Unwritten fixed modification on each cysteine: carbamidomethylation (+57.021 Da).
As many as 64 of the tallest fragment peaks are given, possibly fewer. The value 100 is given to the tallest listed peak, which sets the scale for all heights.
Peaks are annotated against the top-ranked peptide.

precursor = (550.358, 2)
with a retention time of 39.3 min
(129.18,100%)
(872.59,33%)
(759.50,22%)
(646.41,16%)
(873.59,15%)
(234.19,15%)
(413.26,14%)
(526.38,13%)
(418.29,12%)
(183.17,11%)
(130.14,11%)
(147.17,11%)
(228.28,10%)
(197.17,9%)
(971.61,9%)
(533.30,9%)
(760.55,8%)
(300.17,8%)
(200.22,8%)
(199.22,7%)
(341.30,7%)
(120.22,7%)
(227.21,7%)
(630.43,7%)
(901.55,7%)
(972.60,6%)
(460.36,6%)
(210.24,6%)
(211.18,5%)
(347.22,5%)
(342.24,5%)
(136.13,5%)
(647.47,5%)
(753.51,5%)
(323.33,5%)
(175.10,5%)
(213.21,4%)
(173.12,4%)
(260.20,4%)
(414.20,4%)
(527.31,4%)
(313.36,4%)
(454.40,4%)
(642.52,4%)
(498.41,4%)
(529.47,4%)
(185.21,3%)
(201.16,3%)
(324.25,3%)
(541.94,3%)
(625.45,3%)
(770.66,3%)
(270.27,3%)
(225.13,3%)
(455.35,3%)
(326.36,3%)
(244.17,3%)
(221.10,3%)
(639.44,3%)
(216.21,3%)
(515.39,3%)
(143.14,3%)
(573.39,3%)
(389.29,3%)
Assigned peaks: 129.18 y1-H2O | 147.17 y1 | 200.22 a2 | 210.24 b2-H2O | 216.21 y2-H2O | 228.28 b2 | 234.19 y2 | 313.36 a3 | 323.33 b3-H2O | 341.30 b3 | 347.22 y3 | 418.29 y4 | 454.40 b4 | 515.39 y5-H2O | 533.30 y5 | 646.41 y6 | 647.47 y6 iso1 | 753.51 b7 | 759.50 y7 | 760.55 y7 iso1 | 872.59 y8 | 873.59 y8 iso1 | 971.61 y9 | 972.60 y9 iso1
ID: KVIIIDALSK [0.99]
Modified residues: none | Share of listed intensity explained: 61% | Measured neutral mass: 1098.701 Da | Stretches of unproven order: none

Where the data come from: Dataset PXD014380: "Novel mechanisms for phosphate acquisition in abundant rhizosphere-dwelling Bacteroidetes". The sample was taken from Flavobacterium sp. 316. Conditions of this sample: strain: DSM2064 (UW101); treatment: phosphate replete; dose: 1.4 mM KH2PO4; medium: Minimal A medium with glucose. Digestion of the proteins employed trypsin. Mass spectrometer used: Orbitrap Fusion ETD. MS2 resolution: low (0.5 m/z tolerance).